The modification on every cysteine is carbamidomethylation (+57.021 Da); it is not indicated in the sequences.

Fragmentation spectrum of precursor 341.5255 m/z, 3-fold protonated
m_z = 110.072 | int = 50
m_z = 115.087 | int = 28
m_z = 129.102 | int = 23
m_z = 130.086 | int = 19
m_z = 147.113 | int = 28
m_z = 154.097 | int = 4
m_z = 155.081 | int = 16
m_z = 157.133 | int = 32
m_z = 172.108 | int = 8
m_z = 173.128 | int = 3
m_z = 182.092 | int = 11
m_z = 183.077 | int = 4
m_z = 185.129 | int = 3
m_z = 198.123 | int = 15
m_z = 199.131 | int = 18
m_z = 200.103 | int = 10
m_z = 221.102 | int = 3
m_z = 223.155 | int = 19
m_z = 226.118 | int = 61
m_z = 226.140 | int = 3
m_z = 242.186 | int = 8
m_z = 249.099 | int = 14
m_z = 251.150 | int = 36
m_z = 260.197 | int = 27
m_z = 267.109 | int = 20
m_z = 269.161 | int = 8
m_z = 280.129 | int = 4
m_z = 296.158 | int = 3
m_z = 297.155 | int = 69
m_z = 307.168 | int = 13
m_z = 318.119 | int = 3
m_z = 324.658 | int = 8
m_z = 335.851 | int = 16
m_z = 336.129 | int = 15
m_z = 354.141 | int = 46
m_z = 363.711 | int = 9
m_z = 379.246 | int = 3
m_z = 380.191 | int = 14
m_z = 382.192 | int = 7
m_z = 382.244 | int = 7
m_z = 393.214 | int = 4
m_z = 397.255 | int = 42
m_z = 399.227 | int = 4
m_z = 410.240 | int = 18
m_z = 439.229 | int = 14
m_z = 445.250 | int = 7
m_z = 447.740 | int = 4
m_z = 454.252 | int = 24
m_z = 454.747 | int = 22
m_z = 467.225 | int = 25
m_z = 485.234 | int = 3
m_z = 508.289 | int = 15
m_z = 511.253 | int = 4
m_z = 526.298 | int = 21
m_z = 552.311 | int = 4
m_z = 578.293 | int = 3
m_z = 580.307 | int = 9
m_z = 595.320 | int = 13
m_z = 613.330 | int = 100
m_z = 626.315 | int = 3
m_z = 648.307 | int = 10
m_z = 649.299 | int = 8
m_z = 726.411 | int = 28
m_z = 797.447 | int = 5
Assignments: 147.113 y1 +K, 260.197 y2 +L, 397.255 y3 +H, 199.131 y3^2, 526.298 y4 +E, 613.330 y5 +S, 307.168 y5^2, 726.411 y6 +L, 363.711 y6^2, 797.447 y7 +A, 399.227 y7^2, 226.118 b2 +PQ, 297.155 b3 +A, 410.240 b4 +L, 626.315 b6 +SE, 382.192 b7^2 +H, 129.102 y1-H2O, 130.086 y1-NH3, 242.186 y2-H2O, 379.246 y3-H2O, 508.289 y4-H2O, 595.320 y5-H2O, 454.252 y8-H2O^2, 454.747 y8-NH3^2, 280.129 b3-NH3, 393.214 b4-NH3, 198.123 a2, 269.161 a3, 382.244 a4, 335.851 precursor-NH3^3, 157.133 internal AL-CO, 172.108 internal QA-CO, 185.129 internal AL, 200.103 internal QA, 223.155 internal HL-CO, 249.099 internal EH-H2O, 251.150 internal HL, 267.109 internal EH, 336.129 internal SEH-H2O, 354.141 internal SEH, 380.191 internal EHL, 467.225 internal LSEH, 110.072 immonium H
Call: PQALSEHLK
Estimated confidence: 99%
Other contenders: none in contention
Mods: none | Chemical formula: C45H75N13O14 | Calculated mass: 1021.5556 Da | Mass error: -1.0 ppm | Intensity explained: 86% | Cleavages seen: 7 of 8 | Protein's organism: Homo sapiens | Order not fixed by the main ion series: P1-Q2

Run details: The biological material was derived from Homo sapiens. The peptide ions were fragmented by HCD.